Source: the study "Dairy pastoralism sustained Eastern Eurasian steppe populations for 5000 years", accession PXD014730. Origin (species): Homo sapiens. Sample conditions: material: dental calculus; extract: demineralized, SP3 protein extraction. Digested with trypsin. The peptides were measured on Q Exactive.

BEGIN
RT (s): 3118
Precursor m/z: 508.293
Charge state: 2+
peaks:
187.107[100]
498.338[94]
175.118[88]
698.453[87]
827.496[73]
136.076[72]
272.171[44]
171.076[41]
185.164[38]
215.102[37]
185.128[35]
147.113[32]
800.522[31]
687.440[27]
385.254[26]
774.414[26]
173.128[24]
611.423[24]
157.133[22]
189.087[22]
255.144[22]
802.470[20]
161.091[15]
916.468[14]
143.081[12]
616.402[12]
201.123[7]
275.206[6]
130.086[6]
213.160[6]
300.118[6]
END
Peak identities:
- y(1) +R, 175.118
- y(2) +P, 272.171
- y(3) +I, 385.254
- y(4) +L, 498.338
- y(5) +I, 611.423
- y(6) +S, 698.453
- y(7) +E, 827.496
- b(2) +ST, 189.087
- y(2)-NH3, 255.144
- b(2)-H2O, 171.076
- b(3)-H2O, 300.118
- a(2), 161.091
- internal-SI-CO, 173.128
- internal-SI, 201.123
Call: STESILIPR (very high)
Elemental formula: C44H78N12O15 | Monoisotopic mass: 1014.5710 Da | Bond coverage: 7 of 8 | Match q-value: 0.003 | Precursor neutral mass: 1014.571 Da